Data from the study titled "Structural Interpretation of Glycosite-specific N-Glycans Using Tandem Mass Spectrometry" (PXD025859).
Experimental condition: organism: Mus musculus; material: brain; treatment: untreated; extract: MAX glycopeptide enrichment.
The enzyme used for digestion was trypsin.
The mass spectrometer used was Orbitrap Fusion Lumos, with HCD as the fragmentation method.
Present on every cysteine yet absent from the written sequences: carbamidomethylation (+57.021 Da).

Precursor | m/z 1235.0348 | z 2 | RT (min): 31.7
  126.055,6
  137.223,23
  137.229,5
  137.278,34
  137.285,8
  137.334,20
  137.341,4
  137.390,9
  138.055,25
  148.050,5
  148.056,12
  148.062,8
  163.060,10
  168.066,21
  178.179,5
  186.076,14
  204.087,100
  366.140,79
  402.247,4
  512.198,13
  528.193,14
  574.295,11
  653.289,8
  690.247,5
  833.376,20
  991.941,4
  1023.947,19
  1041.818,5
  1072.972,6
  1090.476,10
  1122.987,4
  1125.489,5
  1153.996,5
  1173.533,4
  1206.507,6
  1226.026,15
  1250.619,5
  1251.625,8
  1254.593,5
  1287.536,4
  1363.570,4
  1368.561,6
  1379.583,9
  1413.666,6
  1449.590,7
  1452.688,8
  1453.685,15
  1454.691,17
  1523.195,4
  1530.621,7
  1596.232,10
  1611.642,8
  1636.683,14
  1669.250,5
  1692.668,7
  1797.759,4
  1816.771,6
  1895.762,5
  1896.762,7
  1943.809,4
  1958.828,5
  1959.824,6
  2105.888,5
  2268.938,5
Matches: {"SHLAEDSQTHSADAADGSDGDLNR": "90%"}
PTMs: none
Molecular formula: C96H149N33O44
Mass error: +4.6 ppm
Share of listed intensity explained: 16%
Cleavages seen: 7 of 23
Taxon: Mus musculus
Precursor neutral mass: 2468.055 Da
Assigned peaks:
402.247 y3+ +LNR
574.295 y5+ +GD
833.376 y8+ +GSD
1090.476 y11+ +AAD
1363.570 y14+ +SAD
1816.771 y18+
1122.987 y22++
653.289 b6+
1379.583 b13+
1636.683 b16+ +AAD
1895.762 b19+ +GSD
1226.026 prec-H2O++
1896.762 b19+ 13C